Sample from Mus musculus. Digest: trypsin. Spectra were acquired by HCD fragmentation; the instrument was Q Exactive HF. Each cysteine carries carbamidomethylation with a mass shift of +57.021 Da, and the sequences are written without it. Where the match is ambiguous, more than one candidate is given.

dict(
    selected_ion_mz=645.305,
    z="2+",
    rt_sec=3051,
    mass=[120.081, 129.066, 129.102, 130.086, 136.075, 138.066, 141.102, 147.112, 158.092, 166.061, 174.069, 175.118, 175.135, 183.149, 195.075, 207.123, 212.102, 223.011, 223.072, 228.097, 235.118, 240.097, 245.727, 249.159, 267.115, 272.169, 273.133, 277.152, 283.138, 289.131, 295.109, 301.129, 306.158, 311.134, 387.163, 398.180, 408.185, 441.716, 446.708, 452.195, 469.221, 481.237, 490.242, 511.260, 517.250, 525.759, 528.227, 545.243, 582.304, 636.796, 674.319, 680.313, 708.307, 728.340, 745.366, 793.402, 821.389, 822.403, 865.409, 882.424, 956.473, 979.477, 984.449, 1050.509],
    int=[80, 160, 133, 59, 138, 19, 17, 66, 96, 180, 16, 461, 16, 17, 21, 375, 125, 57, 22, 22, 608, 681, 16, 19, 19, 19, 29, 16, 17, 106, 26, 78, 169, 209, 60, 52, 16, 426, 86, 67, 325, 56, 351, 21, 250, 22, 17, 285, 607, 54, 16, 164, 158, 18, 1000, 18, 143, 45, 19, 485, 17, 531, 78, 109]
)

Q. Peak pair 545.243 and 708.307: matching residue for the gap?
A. The observed gap, 163.064, agrees with the residue mass of tyrosine (Y), 163.063.

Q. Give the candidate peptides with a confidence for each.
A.
  (-17.03)-QQAPHYLYMR (prob. 99%)

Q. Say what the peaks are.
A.
175.12: y1
306.16: y2
469.22: y3
582.30: y4
745.37: y5
882.42: y6
441.72: y6²⁺
979.48: y7
490.24: y7²⁺
1050.51: y8
525.76: y8²⁺
240.10: b2
311.13: b3
408.19: b4
545.24: b5
708.31: b6
821.39: b7
984.45: b8
158.09: y1-NH3
289.13: y2-NH3
452.20: y3-NH3
728.34: y5-NH3
517.25: y8-NH3²⁺
223.07: b2-NH3
212.10: a2
283.14: a3
680.31: a6
636.80: parent-NH3²⁺
207.12: PH-CO internal
235.12: PH internal
249.16: YL-CO internal
267.12: YM-CO internal
273.13: HY-CO internal
277.15: YL internal
295.11: YM internal
301.13: HY internal
398.18: PHY internal
511.26: PHYL internal
136.08: imm(Y)

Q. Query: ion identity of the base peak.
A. m/z 745.366, ion y5, the last 5 residues (YLYMR), charge 1+.

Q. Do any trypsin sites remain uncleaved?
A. None were missed.

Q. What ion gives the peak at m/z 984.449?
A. For m/z 984.449, the assignment is b8: the first 8 residues (QQAPHYLY), charge 1+.

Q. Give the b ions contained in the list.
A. b2, b3, b4, b5, b6, b7 and b8.